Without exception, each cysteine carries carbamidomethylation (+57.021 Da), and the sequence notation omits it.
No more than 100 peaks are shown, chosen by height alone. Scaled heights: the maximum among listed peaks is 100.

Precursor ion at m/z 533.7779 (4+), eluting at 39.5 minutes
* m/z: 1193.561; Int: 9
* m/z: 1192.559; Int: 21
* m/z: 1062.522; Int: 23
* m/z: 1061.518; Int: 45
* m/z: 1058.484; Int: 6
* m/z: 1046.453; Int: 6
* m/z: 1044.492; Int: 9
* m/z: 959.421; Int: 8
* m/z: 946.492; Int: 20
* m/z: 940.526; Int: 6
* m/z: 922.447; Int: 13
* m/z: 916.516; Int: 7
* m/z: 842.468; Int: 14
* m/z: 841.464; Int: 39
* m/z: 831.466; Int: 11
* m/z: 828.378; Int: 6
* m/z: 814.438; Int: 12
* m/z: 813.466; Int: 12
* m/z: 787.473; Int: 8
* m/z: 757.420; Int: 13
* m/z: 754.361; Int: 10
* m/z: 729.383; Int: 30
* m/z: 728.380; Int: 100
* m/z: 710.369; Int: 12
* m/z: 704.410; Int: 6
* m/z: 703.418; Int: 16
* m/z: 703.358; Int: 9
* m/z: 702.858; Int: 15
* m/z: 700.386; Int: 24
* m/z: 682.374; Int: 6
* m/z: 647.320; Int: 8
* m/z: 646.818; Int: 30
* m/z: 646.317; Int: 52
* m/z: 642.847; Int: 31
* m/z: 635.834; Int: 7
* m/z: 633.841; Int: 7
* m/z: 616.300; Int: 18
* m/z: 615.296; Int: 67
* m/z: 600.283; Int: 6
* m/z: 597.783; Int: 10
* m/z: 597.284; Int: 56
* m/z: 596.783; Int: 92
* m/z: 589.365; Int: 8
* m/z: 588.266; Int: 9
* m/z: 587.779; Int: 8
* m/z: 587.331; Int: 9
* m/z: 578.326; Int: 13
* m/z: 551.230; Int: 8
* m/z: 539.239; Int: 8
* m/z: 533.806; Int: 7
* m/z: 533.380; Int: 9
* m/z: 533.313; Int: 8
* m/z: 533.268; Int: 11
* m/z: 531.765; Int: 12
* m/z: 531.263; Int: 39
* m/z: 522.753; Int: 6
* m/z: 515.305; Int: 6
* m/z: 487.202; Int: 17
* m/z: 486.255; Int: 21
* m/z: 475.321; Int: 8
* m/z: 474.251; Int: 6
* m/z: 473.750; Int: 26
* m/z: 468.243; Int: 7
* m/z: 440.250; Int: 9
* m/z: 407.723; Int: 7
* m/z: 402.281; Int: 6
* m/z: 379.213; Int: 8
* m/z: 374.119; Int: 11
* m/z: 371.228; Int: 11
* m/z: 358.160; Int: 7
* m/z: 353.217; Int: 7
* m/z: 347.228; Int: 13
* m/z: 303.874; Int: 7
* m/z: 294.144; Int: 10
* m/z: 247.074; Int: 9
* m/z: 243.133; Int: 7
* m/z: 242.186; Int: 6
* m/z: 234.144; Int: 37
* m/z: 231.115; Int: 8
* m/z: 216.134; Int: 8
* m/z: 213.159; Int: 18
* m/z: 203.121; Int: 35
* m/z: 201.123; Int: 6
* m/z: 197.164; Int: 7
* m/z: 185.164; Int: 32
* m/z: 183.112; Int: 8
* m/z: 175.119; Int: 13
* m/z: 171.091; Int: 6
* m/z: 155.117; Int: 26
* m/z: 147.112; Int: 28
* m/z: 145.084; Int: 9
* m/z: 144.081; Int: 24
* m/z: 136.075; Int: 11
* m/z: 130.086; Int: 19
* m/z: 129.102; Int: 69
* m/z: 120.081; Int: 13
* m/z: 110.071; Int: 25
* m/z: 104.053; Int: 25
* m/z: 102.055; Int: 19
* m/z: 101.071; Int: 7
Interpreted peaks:
y(1)	147.11
y(2)	234.14
y(3)	347.23
y(4)	475.32
y(5)	589.37
y(7)	831.47
y(8)	946.49
y(8)²⁺	473.75
y(9)	1061.52
y(9)²⁺	531.26
y(10)	1192.56
y(10)²⁺	596.78
y(11)²⁺	646.32
y(12)²⁺	702.86
b(2)	242.19
b(3)	371.23
b(4)	486.26
b(5)	615.30
b(6)	728.38
b(7)	841.46
b(8)	940.53
y(1)-H2O	129.10
y(1)-NH3	130.09
y(2)-H2O	216.13
y(7)-NH3	814.44
y(7)-NH3²⁺	407.72
y(9)-NH3	1044.49
y(9)-NH3²⁺	522.75
y(10)-H2O²⁺	587.78
y(10)-NH3²⁺	588.27
b(3)-H2O	353.22
b(4)-H2O	468.24
b(6)-H2O	710.37
a(6)	700.39
a(7)	813.47
internal LS-H2O	183.11
internal LV-CO	185.16
internal LS	201.12
internal VM-CO	203.12
internal LV	213.16
internal VM	231.12
internal LE	243.13
internal MD	247.07
internal LED	358.16
internal EDE	374.12
internal LEDE	487.20
imm Q	101.07
imm E	102.06
imm M	104.05
y(8)²⁺ M+1	474.25
y(9)²⁺ M+1	531.77
y(10)²⁺ M+1	597.28
y(10)²⁺ M+2	597.78
b(5) M+1	616.30
y(11)²⁺ M+1	646.82
y(11)²⁺ M+2	647.32
y(12)²⁺ M+1	703.36
b(6) M+1	729.38
b(7) M+1	842.47
y(9) M+1	1062.52
y(10) M+1	1193.56
Rank 1: KLEDEILVMDDQNNKLSK (prob. 0.99)
Modified residues: none
Molecular formula: C90H154N24O33S
Calculated mass: 2131.0831 Da
Precursor mass error: -0.3 ppm
Bonds covered: 15 of 17
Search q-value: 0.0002
Observed mass: 2131.082 Da

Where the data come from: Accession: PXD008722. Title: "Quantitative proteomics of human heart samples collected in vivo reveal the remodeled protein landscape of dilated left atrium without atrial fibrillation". Source organism: Homo sapiens. Cleavage enzyme: trypsin. Which instrument and fragmentation? Q Exactive and HCD.